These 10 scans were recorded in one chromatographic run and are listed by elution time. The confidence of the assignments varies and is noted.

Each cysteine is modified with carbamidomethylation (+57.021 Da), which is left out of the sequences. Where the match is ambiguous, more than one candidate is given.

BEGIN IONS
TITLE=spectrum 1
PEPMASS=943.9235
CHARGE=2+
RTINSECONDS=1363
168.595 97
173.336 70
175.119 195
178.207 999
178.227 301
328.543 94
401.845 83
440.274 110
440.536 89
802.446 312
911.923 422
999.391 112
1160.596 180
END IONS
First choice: TCQSWSSM[Oxidation]TPHQHKR (tentative)
Fragment matches:
175.119: y1
440.274: y3
802.446: y6
911.923: p-CH4SO++
1160.596: y10-CH4SO

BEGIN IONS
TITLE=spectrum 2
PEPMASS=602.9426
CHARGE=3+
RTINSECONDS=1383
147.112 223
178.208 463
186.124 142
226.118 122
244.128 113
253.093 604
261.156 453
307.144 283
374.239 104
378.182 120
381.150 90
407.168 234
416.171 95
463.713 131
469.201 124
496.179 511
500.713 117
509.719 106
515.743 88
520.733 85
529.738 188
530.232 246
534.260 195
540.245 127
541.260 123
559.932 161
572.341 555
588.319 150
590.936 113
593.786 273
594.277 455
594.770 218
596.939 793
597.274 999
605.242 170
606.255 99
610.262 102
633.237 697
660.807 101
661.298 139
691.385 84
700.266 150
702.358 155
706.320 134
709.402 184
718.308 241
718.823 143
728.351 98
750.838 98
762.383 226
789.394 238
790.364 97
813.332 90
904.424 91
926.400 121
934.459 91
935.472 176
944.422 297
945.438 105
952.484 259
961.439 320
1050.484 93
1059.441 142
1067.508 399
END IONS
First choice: EGGKDACKGDSGGPLACK (firm)
Elemental formula: C71H119N23O28S2; Explained intensity: 36%; Cleavages seen: 11 of 17; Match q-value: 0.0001
Fragment matches:
147.112: y1
307.144: y2
378.182: y3
469.201: b5-H2O
500.713: b10-H2O++
509.719: b10++
540.245: b6-H2O
559.932: y17+++
588.319: y5
596.939: p-H2O+++
597.274: p-NH3+++
610.262: b13++
660.807: y13++
700.266: b7-H2O
702.358: y7
706.320: b15-H2O++
718.308: y14++
750.838: b16++
789.394: y8
904.424: y9
944.422: y10-NH3
961.439: y10

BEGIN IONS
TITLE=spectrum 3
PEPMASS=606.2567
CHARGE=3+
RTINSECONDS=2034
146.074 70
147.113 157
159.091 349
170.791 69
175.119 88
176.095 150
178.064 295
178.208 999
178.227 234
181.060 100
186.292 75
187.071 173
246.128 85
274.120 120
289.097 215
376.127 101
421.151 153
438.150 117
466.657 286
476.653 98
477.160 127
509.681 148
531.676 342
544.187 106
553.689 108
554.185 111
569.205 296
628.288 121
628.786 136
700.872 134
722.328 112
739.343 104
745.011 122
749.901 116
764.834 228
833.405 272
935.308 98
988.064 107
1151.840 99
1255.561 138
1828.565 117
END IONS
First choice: CQSWSSM[Oxidation]TPHWHEK (good)
Elemental formula: C78H109N23O24S2; Explained intensity: 26%; Cleavages seen: 5 of 13; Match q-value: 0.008; Protein match: Plasminogen (PLG, P12545); Protein's organism: Macaca mulatta
Fragment matches:
147.113: y1
159.091: immonium W
289.097: b2
376.127: b3
544.187: b4-H2O
628.288: y10++
628.786: y10++ 13C
764.834: y12++
833.405: y6
1255.561: y10

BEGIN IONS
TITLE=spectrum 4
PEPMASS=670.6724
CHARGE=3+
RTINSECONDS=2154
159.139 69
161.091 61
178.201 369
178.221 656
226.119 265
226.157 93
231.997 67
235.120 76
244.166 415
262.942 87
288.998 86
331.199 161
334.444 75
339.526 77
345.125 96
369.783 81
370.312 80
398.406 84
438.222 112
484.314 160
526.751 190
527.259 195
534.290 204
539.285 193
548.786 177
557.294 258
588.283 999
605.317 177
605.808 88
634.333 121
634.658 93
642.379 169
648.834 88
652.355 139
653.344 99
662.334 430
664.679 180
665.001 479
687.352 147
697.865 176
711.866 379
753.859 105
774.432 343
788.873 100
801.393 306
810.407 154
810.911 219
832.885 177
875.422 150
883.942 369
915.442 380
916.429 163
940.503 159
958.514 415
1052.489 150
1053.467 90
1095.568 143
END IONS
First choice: GSVFLRNPSHNNVPCSPK (firm)
Elemental formula: C86H136N28O26S; Explained intensity: 61%; Cleavages seen: 11 of 17; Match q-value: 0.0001
Fragment matches:
226.119: b3-H2O
226.157: y2-H2O
244.166: y2
331.199: y3
345.125: int(PCS)
526.751: y9++
539.285: b10-H2O++
588.283: y5
605.317: b11++
642.379: b6-H2O
662.334: b12++
665.001: p-NH3+++
687.352: y6
711.866: b13++
753.859: y13++
774.432: b7
801.393: y7
810.407: y14++
810.911: y14++ 13C
875.422: b16-NH3++
883.942: y15++
915.442: y8
940.503: b9-H2O
958.514: b9
1052.489: y9
1095.568: b10

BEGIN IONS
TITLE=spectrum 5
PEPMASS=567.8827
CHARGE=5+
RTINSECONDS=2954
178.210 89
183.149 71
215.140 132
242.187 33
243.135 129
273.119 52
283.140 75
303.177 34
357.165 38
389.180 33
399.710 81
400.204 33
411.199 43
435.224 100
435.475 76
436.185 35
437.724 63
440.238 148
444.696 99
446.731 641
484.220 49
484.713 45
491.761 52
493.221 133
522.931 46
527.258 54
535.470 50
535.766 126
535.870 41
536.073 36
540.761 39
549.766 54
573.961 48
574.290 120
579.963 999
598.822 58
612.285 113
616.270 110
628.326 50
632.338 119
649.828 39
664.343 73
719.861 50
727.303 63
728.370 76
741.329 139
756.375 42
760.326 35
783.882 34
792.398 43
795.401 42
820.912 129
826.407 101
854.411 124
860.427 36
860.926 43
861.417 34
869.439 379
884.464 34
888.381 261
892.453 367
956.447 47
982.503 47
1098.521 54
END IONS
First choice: SGQSEDRQPLPGQQMTLKIEGDHGAR (firm)
Elemental formula: C116H191N39O42S; Explained intensity: 58%; Cleavages seen: 16 of 25; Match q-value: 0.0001
Fragment matches:
215.140: int(TL)
242.187: int(LK)
243.135: int(IE)
273.119: b3
283.140: int(PGQ)
303.177: y3
411.199: int(PGQQ)
436.185: b8-NH3++
440.238: y4
444.696: b8++
484.220: b9-H2O++
484.713: b9-NH3++
491.761: y9++
493.221: b9++
540.761: b10-H2O++
549.766: b10++
579.963: y16+++
598.822: y11++
612.285: y6
664.343: y12++
719.861: y13-NH3++
728.370: y13++
741.329: y7
760.326: b7
783.882: y14-NH3++
792.398: y14++
820.912: y15++
854.411: y8
860.427: y16-H2O++
860.926: y16-NH3++
869.439: y16++
888.381: b8
982.503: y9
1098.521: b10

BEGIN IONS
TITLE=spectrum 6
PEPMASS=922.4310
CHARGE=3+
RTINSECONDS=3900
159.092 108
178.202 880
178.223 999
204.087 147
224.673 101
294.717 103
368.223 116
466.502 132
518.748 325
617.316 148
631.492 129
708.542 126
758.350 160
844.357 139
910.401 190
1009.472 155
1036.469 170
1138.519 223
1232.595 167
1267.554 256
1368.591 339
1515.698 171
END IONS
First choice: ADVKGHGAANDLTFTEEVDMKEMEK (good)
Elemental formula: C116H185N31O43S2; Explained intensity: 41%; Cleavages seen: 7 of 24; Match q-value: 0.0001
Fragment matches:
518.748: b11++
758.350: y12++
910.401: y7
1009.472: y8
1036.469: b11
1138.519: y9
1232.595: b13-H2O
1267.554: y10
1368.591: y11
1515.698: y12

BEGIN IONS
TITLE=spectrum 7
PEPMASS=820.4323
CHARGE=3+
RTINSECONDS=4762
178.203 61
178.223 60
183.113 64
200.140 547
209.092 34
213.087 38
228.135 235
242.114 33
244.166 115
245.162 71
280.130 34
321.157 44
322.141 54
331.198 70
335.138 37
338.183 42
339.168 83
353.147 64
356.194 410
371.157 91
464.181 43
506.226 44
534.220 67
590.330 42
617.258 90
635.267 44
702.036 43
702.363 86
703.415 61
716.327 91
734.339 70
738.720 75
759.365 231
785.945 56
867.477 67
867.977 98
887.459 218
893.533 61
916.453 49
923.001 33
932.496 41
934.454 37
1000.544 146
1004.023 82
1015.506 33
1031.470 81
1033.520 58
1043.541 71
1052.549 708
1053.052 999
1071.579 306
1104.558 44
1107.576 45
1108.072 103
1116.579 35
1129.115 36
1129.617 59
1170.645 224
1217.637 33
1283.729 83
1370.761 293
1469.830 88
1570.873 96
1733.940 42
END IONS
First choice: NLQPGSEYTVSLVAIKGNQESPK (firm)
Elemental formula: C107H175N29O37; Explained intensity: 77%; Cleavages seen: 15 of 22; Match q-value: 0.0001; Protein match: Fibronectin (FN1, G7N8U7); Protein's organism: Macaca mulatta
Fragment matches:
200.140: a2
228.135: b2
242.114: int(PGS)
244.166: y2
331.198: y3
338.183: b3-H2O
339.168: b3-NH3
356.194: b3
371.157: int(PGSE)
534.220: int(PGSEY)
635.267: int(PGSEYT)
702.036: y20+++
759.365: y7
785.945: y15++
867.477: y16++
867.977: y16++ 13C
887.459: y8
923.001: y17-H2O++
1000.544: y9
1004.023: y19++
1043.541: y20-H2O++
1052.549: y20++
1053.052: y20++ 13C
1071.579: y10
1107.576: y21-H2O++
1108.072: y21-NH3++
1116.579: y21++
1170.645: y11
1283.729: y12
1370.761: y13
1469.830: y14
1570.873: y15
1733.940: y16

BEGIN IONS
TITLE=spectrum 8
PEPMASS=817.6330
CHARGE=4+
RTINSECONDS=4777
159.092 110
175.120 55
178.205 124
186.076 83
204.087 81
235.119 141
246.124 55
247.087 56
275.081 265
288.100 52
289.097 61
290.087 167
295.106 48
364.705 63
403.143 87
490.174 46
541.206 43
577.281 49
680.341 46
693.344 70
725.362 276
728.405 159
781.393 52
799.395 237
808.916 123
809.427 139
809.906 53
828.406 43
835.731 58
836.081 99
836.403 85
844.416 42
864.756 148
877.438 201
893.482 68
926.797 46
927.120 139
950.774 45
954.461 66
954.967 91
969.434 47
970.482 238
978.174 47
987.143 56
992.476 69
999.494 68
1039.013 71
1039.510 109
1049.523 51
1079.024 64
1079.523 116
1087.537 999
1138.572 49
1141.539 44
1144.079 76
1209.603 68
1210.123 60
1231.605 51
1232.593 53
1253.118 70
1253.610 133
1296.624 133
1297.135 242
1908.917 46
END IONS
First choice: NCQSWSSMIPHWHQRTPENYPNAGLTR (firm)
Elemental formula: C141H207N45O42S2; Explained intensity: 62%; Cleavages seen: 15 of 26; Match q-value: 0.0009; Protein match: Apolipoprotein(a) (LPA, P14417); Protein's organism: Macaca mulatta
Fragment matches:
159.092: immonium W
175.120: y1
235.119: int(PH)
247.087: a2
275.081: b2
289.097: int(CQ)
364.705: y7++
403.143: b3
490.174: b4
725.362: y18+++
728.405: y7
808.916: y14++
864.756: y22+++
877.438: y15++
926.797: y23+++
970.482: y16++
1039.013: y17++
1039.510: y17++ 13C
1079.024: y18-NH3++
1079.523: y18-NH3++ 13C
1087.537: y18++
1144.079: y19++
1209.603: y20++
1231.605: y11
1253.118: y21++
1253.610: y21++ 13C
1296.624: y22++
1297.135: y22++ 13C

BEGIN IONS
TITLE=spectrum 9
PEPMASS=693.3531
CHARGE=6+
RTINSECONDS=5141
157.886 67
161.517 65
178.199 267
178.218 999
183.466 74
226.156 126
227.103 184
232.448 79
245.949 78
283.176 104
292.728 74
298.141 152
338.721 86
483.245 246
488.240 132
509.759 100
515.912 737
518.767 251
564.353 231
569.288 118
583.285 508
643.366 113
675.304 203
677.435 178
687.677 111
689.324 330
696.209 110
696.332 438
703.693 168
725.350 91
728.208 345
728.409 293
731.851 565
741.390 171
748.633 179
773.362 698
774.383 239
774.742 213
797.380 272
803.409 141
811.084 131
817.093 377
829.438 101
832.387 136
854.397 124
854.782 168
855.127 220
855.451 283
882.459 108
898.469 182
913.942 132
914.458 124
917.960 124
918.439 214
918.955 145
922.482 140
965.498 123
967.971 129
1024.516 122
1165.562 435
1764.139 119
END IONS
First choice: ARVHVSEEGAEPEAMLQVLGPKPALPAGTEDTAKEDAANR (good)
Elemental formula: C176H288N52O62S; Explained intensity: 53%; Cleavages seen: 15 of 39; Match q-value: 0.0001
Fragment matches:
226.156: int(PK)
227.103: int(EP)
283.176: int(GPK)
298.141: int(AEP)
483.245: b9++
488.240: y9++
509.759: b10-H2O++
515.912: y15+++
518.767: b10++
583.285: b11++
675.304: y6
689.324: y13++
696.332: b13++
703.693: y21+++
731.851: b14++
741.390: y22+++
773.362: y15++
797.380: b15++
803.409: y7
817.093: y24+++
854.782: y25+++
898.469: y26+++
913.942: y18++
965.498: b9
1165.562: b11

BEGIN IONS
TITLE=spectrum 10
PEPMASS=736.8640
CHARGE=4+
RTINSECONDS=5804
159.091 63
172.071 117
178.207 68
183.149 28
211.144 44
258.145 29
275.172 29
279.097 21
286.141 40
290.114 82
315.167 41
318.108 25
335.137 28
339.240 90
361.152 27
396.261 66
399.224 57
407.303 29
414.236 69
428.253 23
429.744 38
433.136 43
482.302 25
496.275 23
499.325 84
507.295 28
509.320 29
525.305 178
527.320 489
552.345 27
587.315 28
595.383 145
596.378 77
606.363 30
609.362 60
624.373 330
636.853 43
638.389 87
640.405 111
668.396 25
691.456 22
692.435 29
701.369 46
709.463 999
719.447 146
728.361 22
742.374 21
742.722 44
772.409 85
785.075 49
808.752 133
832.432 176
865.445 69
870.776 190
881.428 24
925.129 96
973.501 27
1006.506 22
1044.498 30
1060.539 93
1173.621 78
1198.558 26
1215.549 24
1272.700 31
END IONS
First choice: GNYDAAQRGPGGAWAAEVISDARENIQK (firm)
Elemental formula: C125H194N40O43; Explained intensity: 30%; Cleavages seen: 16 of 27; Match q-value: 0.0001; Protein match: Serum amyloid A protein (SAA1, F7CLU1); Protein's organism: Macaca mulatta
Fragment matches:
159.091: immonium W
172.071: b2
258.145: y2-NH3
275.172: y2
318.108: b3-NH3
335.137: b3
429.744: y7++
433.136: b4-NH3
587.315: y10++
636.853: y11++
701.369: y12++
742.374: y21+++
772.409: y14++
785.075: y22+++
808.752: y23+++
832.432: y24+++
865.445: y15++
870.776: y25+++
925.129: y26+++
973.501: y8
1006.506: y19++
1060.539: y9
1173.621: y10
1215.549: b13
1272.700: y11

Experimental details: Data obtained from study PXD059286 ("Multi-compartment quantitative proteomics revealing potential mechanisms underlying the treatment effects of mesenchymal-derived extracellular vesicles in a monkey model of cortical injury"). Species of origin: Macaca mulatta. Conditions of this sample: material: depleted plasma; health: cortical injury of primary motor cortex; time: 14 days after injury (before second infusion). Digestion was done with trypsin. Acquisition: HCD on Orbitrap Fusion Lumos.